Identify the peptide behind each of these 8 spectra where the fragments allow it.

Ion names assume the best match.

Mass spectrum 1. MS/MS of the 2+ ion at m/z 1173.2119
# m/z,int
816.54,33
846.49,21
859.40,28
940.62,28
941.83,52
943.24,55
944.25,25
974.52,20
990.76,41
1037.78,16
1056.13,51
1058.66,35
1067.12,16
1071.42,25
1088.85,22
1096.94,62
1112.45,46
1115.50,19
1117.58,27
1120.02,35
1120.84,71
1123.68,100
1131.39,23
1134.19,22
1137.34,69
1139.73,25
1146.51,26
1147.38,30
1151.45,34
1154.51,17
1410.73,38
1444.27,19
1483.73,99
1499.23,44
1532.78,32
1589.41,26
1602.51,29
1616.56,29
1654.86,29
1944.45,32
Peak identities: nothing assigned
Candidates, best first: no confident match

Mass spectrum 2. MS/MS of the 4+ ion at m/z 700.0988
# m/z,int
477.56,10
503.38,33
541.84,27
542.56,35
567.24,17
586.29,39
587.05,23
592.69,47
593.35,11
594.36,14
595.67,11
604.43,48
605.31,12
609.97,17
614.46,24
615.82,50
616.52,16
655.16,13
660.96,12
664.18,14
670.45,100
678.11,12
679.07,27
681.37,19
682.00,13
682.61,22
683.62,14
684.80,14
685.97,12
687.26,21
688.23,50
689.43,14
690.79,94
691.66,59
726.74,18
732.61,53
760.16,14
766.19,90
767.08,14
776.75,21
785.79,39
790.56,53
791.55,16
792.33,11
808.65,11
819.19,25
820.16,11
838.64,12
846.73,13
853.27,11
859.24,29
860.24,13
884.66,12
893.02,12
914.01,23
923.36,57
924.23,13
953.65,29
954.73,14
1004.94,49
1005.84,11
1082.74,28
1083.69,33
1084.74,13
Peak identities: y5 = 503.38; y6 = 604.43; y7 = 790.56; y8 = 953.65; b15++ = 785.79; b17++ = 923.36; b17+++ = 615.82; b18++ = 1004.94; b18+++ = 670.45; b20+++ = 766.19; y6 M+1 = 605.31; y7 M+1 = 791.55; y8 M+1 = 954.73
Candidates, best first: {"KLALHGGHYSFVTGTFQYWTPGSDK": "85%"}
PTMs: none | Calculated mass: 2796.3660 Da | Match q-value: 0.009

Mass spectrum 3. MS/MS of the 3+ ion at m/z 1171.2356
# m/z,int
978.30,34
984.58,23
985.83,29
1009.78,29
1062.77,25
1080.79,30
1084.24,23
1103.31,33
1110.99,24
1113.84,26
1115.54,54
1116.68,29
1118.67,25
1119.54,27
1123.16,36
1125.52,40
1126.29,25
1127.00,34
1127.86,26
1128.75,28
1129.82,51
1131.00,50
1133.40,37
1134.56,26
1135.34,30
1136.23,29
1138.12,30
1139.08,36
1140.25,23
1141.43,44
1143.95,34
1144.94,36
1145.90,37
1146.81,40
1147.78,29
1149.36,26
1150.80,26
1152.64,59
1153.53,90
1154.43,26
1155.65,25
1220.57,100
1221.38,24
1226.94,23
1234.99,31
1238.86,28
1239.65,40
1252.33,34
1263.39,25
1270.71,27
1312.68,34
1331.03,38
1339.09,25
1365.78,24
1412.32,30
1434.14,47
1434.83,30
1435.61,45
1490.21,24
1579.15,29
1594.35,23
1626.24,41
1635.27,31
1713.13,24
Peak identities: y27++ = 1434.14; y28++ = 1490.21; y31+++ = 1119.54; b24++ = 1252.33
Candidates, best first: {"GVNFDLPHTIASGTQNFPGVEHIAGDMFESVPK": "40%"}

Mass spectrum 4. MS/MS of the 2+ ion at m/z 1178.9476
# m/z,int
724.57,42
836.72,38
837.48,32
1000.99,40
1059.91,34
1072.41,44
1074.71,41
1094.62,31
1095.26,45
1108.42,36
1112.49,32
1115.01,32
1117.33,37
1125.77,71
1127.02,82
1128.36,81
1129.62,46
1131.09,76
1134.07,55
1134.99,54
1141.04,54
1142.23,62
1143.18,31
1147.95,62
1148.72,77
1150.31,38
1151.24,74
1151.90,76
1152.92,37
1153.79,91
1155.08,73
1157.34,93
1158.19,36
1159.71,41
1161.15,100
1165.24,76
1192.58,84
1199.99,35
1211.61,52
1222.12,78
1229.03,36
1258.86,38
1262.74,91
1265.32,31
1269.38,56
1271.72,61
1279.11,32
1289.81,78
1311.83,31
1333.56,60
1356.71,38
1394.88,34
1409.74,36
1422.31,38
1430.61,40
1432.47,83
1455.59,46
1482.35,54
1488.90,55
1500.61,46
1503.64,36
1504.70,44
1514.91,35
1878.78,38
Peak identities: nothing assigned
Candidates, best first: unidentified

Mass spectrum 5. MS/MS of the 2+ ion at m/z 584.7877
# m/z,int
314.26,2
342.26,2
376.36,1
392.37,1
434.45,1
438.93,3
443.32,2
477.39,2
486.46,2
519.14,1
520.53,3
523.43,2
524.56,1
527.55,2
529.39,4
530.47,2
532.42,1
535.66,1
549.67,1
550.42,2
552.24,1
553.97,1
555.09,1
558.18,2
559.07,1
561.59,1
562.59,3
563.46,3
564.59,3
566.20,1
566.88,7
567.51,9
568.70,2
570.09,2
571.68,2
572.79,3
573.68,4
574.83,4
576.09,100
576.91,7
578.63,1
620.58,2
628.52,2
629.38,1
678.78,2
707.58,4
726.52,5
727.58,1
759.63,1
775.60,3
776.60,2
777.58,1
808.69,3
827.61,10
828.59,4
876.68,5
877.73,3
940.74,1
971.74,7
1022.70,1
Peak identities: y5 = 529.39; y6 = 628.52; y7 = 775.60; y8 = 876.68; y8++ = 438.93; y9++ = 520.53; precursor-H2O++ = 576.09; y5 M+1 = 530.47; y7 M+1 = 776.60; y8 M+1 = 877.73
Candidates, best first: {"EYTFVHSGTK": "65%"}

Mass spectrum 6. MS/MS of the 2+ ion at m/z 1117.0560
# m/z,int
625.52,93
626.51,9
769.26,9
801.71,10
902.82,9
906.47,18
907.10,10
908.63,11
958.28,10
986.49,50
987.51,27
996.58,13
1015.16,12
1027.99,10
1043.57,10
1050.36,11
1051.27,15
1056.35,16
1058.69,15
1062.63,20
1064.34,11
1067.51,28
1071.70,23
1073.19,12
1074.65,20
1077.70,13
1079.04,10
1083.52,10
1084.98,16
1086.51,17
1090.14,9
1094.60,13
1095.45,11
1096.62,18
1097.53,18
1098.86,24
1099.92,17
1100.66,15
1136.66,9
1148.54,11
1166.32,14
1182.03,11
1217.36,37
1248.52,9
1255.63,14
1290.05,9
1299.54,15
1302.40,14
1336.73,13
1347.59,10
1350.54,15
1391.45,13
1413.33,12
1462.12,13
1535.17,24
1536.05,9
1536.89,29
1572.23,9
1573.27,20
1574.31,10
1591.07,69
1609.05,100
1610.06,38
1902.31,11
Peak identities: nothing assigned
Candidates, best first: no reliable match

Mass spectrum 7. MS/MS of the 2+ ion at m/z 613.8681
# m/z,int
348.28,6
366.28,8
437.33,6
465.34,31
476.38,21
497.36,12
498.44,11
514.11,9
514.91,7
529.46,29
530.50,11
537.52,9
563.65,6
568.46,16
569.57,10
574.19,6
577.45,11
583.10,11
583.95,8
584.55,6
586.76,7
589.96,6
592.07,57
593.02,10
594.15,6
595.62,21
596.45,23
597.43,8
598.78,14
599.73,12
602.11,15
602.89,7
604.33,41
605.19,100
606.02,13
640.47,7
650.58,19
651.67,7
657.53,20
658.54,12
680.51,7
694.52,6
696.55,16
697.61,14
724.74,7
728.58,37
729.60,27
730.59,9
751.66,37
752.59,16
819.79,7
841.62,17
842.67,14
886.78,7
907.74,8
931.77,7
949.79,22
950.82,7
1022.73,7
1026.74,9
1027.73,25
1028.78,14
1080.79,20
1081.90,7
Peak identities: y4 = 476.38; y5 = 577.45; y8 = 886.78; b5 = 537.52; b6 = 650.58; b7 = 751.66; b9 = 949.79; b10 = 1080.79; b9-H2O = 931.77; precursor-H2O++ = 605.19; b6 M+1 = 651.67; b7 M+1 = 752.59; b9 M+1 = 950.82; b10 M+1 = 1081.90
Candidates, best first: {"RAIPVITPTMK": "65%"}

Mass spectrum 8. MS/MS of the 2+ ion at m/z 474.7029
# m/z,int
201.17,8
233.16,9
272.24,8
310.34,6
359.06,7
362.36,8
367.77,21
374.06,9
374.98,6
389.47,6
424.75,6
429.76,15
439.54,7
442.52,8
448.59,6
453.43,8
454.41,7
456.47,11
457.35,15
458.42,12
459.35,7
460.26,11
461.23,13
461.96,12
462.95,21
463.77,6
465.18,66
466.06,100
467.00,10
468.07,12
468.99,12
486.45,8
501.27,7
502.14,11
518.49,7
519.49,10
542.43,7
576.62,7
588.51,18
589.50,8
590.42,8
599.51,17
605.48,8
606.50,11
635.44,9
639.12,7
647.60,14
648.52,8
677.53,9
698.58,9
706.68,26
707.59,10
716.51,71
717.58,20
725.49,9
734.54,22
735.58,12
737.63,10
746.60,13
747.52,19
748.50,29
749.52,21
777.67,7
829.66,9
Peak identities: y2 = 310.34; y3 = 457.35; y4 = 588.51; y5 = 716.51; y5++ = 359.06; b2 = 233.16; precursor-H2O++ = 466.06; y4 M+1 = 589.50; y5 M+1 = 717.58
Candidates, best first: {"TMQMM[+15.9949]YK": "35%", "TMQM[+15.9949]MYK": "5%"}

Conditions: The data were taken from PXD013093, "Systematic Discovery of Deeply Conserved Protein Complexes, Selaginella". Sample organism: Selaginella moellendorffii. Enzyme used for proteolysis: trypsin. Run on Orbitrap Fusion Lumos. Fragment m/z values are accurate only to about 0.5.